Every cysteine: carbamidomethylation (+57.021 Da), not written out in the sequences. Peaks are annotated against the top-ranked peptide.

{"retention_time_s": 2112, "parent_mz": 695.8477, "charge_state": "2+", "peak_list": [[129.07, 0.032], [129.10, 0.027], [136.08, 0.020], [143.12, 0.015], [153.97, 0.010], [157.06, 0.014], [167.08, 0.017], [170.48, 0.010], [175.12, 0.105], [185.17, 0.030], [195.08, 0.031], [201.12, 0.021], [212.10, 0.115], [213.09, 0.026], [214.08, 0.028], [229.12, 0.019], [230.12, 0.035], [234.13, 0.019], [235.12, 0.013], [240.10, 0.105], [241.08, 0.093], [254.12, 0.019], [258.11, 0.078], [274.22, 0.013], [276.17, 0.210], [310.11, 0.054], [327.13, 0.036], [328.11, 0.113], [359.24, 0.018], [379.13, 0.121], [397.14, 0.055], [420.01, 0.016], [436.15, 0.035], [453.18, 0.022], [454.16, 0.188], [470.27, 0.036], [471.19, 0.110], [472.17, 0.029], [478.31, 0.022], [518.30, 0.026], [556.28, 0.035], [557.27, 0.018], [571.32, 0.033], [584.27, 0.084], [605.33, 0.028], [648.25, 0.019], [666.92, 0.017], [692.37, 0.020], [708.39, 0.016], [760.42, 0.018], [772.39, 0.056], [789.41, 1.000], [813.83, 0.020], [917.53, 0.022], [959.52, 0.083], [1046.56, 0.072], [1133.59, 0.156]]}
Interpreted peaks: y1 = 175.12, y2 = 276.17, y4 = 518.30, y5 = 605.33, y6 = 692.37, y7 = 789.41, y9 = 959.52, y10 = 1046.56, y11 = 1133.59, b2 = 258.11, y7-NH3 = 772.39, b2-H2O = 240.10, b2-NH3 = 241.08, b3-H2O = 327.13, b3-NH3 = 328.11, b5-H2O = 471.19, b5-NH3 = 472.17, b6-H2O = 584.27, a2 = 230.12, int. SL = 201.12
Peptide call: QESSGIPSSLETR
Confidence: firm, 99%
Could also be: n/a
Calculated mass: 1389.6736 Da | Protein match: Polyunsaturated fatty acid lipoxygenase ALOX15B (ALOX15B, O15296) | Residues: 523-535 | Species: Homo sapiens | Residues the ladder does not order: Q1-E2, G5-I6, L10-E11

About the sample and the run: The sample was obtained from Homo sapiens. Which fragmentation method? HCD.